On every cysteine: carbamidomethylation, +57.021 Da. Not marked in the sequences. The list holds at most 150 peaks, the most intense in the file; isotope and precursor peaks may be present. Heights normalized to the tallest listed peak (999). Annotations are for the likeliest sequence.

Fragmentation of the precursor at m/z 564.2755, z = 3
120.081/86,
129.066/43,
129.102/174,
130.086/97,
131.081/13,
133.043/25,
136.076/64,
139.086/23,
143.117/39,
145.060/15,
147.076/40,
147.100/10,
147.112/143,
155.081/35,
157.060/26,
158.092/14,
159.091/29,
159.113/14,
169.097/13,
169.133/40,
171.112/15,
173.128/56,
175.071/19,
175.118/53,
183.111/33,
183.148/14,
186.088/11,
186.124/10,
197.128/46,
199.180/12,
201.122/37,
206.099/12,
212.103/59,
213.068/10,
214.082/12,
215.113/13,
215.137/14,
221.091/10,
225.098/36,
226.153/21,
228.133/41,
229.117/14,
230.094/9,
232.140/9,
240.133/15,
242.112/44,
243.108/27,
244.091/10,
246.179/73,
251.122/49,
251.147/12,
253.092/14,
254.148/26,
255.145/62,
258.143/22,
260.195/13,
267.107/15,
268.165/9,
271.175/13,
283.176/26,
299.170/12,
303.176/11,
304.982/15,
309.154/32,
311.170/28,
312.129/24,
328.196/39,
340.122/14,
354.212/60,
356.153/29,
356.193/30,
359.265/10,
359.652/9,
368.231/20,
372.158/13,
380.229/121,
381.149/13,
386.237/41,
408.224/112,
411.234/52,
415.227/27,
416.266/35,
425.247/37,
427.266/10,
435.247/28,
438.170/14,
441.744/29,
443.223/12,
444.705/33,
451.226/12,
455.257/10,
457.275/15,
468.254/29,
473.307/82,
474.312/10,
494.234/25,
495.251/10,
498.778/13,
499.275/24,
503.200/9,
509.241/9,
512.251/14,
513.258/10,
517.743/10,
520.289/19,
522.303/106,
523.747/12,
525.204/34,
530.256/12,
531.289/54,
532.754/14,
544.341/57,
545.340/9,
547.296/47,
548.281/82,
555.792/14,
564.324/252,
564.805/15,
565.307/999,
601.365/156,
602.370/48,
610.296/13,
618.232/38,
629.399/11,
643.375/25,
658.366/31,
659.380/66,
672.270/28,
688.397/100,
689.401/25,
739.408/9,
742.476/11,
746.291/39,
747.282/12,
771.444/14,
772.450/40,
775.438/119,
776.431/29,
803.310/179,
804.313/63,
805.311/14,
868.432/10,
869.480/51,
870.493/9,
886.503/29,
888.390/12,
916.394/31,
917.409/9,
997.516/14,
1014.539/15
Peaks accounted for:
120.081  Imm-F
129.102  y1-H2O
130.086  y1-NH3
147.112  y1
186.088  internal GAG
228.133  internal GGL
240.133  internal GLS-H2O
243.108  internal GAGG
244.091  internal DGA
246.179  y2
251.122  a2
258.143  internal GLS
299.170  internal GAGL
340.122  internal SHD
359.265  y3
381.149  internal HDGA
473.307  y5
474.312  y5 M+1
544.341  y6
545.340  y6 M+1
601.365  y7
602.370  y7 M+1
618.232  b5
688.397  y8
689.401  y8 M+1
746.291  b7
803.310  b8
804.313  b8 M+1
805.311  b8 M+2
916.394  b9
Peptide: MFSHDGAGLSSGAGGLVK, 99%
Modified residues: none
Elemental formula: C72H115N21O24S
Calculated monoisotopic mass: 1689.8145 Da
Mass error: -5.8 ppm
Intensity explained: 27%
Bonds covered: 11 of 17
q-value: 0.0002
Protein's organism: Mus musculus
Order not shown by the fragments: M1-D5, G6-A7

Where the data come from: Organism of origin: Mus musculus. Experimental condition: material: male germ cells; fraction: fraction 4. The protease used was trypsin. MS2 spectra: HCD, acquired on Q Exactive HF.